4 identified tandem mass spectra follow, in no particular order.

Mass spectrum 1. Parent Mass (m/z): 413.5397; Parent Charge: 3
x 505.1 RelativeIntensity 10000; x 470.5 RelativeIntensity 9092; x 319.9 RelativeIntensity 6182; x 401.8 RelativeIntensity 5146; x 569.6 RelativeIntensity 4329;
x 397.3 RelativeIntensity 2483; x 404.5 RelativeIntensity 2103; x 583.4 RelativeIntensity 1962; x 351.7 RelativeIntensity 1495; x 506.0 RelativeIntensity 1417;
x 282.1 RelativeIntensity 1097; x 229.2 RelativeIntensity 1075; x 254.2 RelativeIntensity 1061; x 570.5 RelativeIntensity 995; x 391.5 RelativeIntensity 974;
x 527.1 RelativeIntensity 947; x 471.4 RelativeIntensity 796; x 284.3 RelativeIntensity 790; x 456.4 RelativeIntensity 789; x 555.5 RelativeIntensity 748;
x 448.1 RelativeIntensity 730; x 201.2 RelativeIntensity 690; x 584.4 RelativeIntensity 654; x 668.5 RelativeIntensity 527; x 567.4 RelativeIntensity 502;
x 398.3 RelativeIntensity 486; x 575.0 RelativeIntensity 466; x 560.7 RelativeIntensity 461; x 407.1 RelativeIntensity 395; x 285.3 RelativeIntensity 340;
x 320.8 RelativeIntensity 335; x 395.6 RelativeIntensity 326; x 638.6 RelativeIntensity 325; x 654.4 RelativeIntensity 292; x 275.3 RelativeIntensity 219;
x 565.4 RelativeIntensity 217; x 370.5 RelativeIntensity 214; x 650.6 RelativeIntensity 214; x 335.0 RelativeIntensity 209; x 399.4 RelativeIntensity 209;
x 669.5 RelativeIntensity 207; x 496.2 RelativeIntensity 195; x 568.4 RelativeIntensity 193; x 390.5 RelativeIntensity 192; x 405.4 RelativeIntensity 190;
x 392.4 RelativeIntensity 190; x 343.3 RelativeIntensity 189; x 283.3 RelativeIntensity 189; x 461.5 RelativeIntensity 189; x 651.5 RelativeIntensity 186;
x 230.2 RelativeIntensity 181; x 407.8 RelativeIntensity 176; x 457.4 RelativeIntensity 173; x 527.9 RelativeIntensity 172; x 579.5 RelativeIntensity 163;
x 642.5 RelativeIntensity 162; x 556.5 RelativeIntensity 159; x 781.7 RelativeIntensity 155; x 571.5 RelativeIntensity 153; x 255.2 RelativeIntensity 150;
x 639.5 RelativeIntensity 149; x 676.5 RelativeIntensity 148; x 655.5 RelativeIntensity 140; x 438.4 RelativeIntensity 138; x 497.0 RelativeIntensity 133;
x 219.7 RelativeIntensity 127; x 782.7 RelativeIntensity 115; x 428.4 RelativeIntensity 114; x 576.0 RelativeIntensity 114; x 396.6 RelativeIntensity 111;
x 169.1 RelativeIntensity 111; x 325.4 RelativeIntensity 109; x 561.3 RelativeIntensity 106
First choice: EGIDWAEYKK [0.90]
Bonds covered: 6 of 9; Residues the ladder does not order: D4-W5, E7-Y8
Explained peaks:
m/z 470.5: y7 2+
m/z 319.9: y5 2+
m/z 397.3: b4-H2O
m/z 583.4: b5-H2O
m/z 351.7: y8 3+
m/z 282.1: b3-H2O
m/z 527.1: y8 2+
m/z 284.3: y4 2+
m/z 555.5: y9 2+
m/z 584.4: b5-H2O 13C
m/z 567.4: y4
m/z 398.3: b4-H2O 13C
m/z 275.3: y2
m/z 568.4: y4 13C

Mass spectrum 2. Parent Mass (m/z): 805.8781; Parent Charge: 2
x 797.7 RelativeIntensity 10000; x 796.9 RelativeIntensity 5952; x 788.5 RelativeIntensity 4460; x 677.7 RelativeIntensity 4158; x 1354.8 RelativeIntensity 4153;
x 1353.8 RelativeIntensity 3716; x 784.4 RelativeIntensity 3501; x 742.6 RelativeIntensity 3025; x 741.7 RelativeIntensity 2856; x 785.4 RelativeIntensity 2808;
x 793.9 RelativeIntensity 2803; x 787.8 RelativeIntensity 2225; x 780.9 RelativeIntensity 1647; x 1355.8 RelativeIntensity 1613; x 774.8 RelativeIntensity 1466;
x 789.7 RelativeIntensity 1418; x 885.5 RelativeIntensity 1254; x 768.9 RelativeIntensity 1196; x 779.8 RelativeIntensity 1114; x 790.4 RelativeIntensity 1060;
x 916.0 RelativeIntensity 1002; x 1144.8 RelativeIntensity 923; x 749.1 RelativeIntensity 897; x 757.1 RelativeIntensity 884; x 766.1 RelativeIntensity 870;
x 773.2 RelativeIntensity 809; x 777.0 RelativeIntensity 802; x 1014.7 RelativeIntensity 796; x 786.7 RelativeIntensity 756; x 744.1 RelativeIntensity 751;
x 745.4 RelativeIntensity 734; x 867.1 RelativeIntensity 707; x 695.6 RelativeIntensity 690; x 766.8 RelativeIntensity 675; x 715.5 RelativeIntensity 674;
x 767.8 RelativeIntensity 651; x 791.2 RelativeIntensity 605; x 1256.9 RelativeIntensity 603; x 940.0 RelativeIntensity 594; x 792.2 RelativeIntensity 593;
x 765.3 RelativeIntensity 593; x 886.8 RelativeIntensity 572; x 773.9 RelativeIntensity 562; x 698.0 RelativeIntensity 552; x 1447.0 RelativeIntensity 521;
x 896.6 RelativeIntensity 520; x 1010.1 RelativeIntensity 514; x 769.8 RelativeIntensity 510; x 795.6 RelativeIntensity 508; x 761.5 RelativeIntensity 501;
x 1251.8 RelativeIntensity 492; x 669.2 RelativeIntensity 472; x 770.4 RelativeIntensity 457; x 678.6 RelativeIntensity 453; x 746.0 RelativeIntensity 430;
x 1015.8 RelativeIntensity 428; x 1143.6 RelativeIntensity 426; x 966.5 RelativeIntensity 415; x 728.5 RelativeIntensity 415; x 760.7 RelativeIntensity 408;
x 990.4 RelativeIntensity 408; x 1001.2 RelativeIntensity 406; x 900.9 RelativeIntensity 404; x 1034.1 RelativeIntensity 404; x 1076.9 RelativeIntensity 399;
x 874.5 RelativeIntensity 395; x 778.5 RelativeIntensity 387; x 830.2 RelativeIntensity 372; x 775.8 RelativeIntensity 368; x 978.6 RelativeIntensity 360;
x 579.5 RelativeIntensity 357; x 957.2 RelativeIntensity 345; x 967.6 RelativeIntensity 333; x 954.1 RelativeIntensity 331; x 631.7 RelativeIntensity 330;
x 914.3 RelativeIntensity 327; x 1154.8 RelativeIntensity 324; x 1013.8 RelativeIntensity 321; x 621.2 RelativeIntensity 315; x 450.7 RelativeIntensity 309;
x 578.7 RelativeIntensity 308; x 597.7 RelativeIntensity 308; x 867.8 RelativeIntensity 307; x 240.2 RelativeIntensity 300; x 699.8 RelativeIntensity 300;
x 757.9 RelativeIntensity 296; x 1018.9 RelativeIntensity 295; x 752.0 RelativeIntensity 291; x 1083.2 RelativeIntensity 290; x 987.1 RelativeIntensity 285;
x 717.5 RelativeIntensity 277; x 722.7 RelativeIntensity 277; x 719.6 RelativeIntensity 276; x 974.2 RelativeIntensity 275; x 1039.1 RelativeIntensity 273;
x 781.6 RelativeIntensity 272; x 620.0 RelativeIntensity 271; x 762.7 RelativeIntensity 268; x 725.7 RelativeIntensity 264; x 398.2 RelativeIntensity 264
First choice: EKPLEETSEEYEK [0.99]
Bonds covered: 5 of 12; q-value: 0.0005; Residues the ladder does not order: P3-L4, S8-K13
Explained peaks:
m/z 796.9: precursor-H2O 2+
m/z 677.7: y11 2+
m/z 1353.8: y11
m/z 784.4: y6
m/z 741.7: y12 2+
m/z 885.5: y7
m/z 896.6: b8-H2O
m/z 1143.6: y9
m/z 579.5: b5-H2O
m/z 240.2: b2-H2O

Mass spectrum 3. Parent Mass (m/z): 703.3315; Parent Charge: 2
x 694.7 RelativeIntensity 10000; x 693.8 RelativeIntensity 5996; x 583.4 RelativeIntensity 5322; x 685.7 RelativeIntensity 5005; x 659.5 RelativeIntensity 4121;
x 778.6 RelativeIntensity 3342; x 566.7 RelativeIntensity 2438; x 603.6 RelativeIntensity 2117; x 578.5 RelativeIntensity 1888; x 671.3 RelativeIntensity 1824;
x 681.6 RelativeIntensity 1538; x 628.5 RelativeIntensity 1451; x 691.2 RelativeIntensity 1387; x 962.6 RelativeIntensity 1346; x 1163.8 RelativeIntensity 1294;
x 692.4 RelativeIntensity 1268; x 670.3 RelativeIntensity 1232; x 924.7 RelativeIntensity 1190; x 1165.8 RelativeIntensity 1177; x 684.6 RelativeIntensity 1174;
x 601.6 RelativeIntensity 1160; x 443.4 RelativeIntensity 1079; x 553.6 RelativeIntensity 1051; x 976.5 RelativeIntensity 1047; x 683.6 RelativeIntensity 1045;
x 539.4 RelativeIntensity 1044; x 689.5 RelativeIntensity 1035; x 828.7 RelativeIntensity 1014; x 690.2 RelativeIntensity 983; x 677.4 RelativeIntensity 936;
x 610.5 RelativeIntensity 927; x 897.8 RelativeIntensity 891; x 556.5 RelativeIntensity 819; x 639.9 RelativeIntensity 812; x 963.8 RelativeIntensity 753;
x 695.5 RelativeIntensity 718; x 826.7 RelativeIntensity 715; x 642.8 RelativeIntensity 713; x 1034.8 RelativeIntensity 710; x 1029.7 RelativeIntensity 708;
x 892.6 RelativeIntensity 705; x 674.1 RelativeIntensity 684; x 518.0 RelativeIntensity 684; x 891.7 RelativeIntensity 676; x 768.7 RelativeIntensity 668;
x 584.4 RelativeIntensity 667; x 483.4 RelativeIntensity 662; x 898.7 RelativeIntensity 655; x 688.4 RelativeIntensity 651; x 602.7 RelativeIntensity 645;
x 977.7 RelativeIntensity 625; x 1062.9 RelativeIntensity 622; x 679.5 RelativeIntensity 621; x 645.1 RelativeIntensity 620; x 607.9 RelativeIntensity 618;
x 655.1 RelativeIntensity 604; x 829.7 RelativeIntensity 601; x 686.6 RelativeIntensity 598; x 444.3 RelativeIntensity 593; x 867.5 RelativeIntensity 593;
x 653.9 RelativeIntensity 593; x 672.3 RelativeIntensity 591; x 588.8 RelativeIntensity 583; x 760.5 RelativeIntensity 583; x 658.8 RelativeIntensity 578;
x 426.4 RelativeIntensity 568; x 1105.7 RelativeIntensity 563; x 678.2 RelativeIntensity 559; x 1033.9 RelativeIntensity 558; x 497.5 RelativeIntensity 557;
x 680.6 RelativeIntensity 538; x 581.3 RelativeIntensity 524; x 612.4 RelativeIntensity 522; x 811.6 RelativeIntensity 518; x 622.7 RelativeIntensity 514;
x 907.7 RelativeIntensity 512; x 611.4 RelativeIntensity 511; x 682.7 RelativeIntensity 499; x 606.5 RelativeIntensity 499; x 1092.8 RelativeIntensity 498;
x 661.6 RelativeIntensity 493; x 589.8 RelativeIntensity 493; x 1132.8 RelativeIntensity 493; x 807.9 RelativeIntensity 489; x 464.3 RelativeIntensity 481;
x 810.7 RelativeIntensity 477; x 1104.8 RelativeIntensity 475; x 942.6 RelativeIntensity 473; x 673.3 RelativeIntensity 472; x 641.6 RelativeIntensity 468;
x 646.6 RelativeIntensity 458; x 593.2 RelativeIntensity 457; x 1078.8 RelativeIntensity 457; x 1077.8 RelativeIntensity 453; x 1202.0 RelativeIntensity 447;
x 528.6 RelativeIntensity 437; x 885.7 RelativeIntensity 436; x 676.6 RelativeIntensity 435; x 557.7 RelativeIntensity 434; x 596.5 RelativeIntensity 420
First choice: EATAAAIAEGGSSDR [0.99]
Bonds covered: 9 of 14; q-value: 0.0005; Residues the ladder does not order: E1-A2, A8-E9, S13-R15
Explained peaks:
m/z 694.7: precursor-H2O 2+
m/z 778.6: y8
m/z 603.6: y13 2+
m/z 578.5: y6
m/z 681.6: b8-H2O
m/z 628.5: b7
m/z 962.6: y10
m/z 924.7: b11-H2O
m/z 689.5: y7-H2O
m/z 828.7: b9
m/z 610.5: b7-H2O
m/z 963.8: y10 13C
m/z 1029.7: b12
m/z 891.7: y9
m/z 829.7: b9 13C
m/z 760.5: y8-H2O
m/z 426.4: b5-H2O
m/z 497.5: b6-H2O
m/z 682.7: b8-H2O 13C
m/z 464.3: y4
m/z 1104.8: y12
m/z 942.6: b11
m/z 885.7: b10

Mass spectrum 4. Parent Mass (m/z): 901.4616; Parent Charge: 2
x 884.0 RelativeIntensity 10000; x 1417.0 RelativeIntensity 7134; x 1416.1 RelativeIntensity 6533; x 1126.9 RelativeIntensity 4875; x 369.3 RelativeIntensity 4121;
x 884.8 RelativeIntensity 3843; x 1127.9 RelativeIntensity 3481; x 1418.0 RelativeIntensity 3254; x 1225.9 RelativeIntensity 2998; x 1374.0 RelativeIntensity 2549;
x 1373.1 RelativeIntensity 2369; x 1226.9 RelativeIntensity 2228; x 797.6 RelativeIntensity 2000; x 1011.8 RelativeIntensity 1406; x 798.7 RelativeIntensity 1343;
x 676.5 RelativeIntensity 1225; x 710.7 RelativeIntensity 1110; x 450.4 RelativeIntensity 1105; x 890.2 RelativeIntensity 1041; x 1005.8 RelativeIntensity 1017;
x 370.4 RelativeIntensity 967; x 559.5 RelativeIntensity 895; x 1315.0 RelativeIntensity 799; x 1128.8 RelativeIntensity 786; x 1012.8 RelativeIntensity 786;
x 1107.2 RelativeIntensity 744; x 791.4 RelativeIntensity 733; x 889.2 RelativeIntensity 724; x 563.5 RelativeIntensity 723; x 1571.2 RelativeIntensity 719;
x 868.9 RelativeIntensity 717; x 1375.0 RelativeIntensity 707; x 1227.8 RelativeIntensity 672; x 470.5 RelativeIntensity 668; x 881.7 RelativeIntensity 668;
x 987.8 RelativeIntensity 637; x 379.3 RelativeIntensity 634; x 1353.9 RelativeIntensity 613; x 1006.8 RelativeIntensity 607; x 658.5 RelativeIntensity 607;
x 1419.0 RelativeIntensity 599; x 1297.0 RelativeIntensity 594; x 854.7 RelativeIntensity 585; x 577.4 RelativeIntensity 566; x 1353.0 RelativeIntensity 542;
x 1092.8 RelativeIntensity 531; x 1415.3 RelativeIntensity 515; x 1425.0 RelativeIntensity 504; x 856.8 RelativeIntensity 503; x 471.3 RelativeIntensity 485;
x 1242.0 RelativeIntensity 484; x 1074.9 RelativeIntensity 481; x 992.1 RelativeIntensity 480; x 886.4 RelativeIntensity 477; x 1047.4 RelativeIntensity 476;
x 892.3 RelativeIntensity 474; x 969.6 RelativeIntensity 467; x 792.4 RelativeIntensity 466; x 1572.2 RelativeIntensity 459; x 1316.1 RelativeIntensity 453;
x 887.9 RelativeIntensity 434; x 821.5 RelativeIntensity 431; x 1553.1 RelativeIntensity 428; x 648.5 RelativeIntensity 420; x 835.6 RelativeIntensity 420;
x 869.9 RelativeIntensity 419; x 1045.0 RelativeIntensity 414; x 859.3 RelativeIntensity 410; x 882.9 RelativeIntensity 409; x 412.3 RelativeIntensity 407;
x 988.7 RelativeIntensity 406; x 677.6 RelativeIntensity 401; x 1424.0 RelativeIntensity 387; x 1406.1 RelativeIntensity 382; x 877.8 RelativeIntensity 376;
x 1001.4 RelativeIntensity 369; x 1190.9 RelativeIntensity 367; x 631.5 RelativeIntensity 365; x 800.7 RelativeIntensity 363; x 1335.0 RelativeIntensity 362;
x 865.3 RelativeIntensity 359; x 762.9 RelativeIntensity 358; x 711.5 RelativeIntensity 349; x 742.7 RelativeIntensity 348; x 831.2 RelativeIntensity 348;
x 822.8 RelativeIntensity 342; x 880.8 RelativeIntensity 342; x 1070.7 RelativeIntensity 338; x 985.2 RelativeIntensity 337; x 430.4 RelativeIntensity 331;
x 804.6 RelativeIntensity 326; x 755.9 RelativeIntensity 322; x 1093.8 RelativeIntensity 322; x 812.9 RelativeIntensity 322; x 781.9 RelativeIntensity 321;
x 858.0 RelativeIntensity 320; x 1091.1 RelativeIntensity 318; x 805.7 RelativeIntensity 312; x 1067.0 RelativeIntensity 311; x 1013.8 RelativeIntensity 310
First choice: SDGGLFVDLTSFLAFGR [0.99]
Bonds covered: 10 of 16; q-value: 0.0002; Residues the ladder does not order: S1-D2, G3-L5, L9-T10, F15-R17
Explained peaks:
m/z 1126.9: y10
m/z 1127.9: y10 13C
m/z 1225.9: y11
m/z 1374.0: y12 13C
m/z 1373.1: y12
m/z 1226.9: y11 13C
m/z 797.6: y7
m/z 1011.8: y9
m/z 676.5: b7
m/z 710.7: y6
m/z 450.4: y4
m/z 1005.8: b10
m/z 559.5: b6-H2O
m/z 1012.8: y9 13C
m/z 563.5: y5
m/z 881.7: y8-NH3
m/z 1006.8: b10 13C
m/z 658.5: b7-H2O
m/z 577.4: b6
m/z 1353.0: b13
m/z 1092.8: b11
m/z 1553.1: b15-H2O
m/z 648.5: a7
m/z 677.6: b7 13C
m/z 1424.0: b14
m/z 800.7: y15 2+
m/z 711.5: y6 13C
m/z 880.8: y8-H2O
m/z 430.4: b5
m/z 1093.8: b11 13C

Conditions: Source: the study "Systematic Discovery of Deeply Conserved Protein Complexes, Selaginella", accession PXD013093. Sample organism: Selaginella moellendorffii. Enzyme: trypsin. Mass spectrometer: Orbitrap Fusion Lumos. Fragment m/z values are accurate only to about 0.5.